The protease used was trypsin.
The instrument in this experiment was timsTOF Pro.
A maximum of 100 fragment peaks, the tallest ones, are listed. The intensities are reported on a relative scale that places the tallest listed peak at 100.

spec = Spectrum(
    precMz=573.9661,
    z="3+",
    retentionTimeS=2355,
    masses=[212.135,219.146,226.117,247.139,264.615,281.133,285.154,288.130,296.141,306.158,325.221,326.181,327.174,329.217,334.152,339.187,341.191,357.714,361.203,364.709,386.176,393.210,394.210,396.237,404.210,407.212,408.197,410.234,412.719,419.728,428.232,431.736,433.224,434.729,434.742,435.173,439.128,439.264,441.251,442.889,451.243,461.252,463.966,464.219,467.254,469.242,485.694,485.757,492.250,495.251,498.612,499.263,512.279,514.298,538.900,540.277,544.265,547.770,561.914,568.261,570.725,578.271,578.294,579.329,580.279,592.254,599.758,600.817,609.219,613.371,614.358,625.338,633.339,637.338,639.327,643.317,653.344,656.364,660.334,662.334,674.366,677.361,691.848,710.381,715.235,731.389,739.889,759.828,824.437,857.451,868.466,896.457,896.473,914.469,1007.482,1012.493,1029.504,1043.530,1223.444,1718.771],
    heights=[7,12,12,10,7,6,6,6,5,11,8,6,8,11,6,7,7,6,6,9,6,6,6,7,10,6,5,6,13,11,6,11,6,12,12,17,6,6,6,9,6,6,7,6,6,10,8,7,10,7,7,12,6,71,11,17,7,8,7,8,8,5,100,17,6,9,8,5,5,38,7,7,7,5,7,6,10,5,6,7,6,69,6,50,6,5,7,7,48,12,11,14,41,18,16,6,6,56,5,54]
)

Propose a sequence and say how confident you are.
DKPQALGWFVGQVM(+15.99)K, probability 99%

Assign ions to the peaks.
m/z 226.12: b2-H2O
m/z 285.15: internal VGQ
m/z 329.22: y3-CH4SO
m/z 339.19: y6²⁺
m/z 393.21: y3
m/z 404.21: y7-NH3²⁺
m/z 412.72: y7²⁺
m/z 433.22: internal WFV
m/z 469.24: b4
m/z 512.28: a5
m/z 514.30: y5-CH4SO
m/z 540.28: b5
m/z 578.29: y5
m/z 660.33: y6-NH3
m/z 677.36: y6
m/z 710.38: b7
m/z 824.44: y7
m/z 868.47: a8
m/z 896.46: b8
m/z 1043.53: b9

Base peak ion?
m/z 578.294 is identified as y5, representing the last 5 residues (GQVMK), charge 1+.

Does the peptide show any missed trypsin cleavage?
Zero missed sites.